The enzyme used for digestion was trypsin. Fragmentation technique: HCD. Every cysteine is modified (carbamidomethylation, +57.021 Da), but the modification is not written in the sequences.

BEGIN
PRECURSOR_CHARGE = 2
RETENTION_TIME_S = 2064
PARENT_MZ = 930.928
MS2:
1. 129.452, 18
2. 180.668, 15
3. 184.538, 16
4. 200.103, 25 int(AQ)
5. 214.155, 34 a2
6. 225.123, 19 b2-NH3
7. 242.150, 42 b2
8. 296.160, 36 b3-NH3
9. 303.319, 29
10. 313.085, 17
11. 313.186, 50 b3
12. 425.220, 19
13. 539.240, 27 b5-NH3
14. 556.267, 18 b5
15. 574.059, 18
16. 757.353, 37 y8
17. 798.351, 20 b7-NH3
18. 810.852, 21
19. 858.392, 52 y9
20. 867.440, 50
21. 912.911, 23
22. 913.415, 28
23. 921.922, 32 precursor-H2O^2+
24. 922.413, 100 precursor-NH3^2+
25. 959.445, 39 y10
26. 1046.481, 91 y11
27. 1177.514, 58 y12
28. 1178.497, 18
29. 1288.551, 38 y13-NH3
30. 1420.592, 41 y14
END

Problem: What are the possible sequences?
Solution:
1. QLAQDQMSTTGSNSAGHK (prob. 99%)

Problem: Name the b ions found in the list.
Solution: b2, b3 and b5.

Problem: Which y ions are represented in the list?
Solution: y8, y9, y10, y11, y12 and y14.

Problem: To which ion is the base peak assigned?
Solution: At m/z 922.413: precursor-NH3^2+, corresponding to the whole peptide after loss of ammonia.

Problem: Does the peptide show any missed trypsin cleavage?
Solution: Zero missed sites.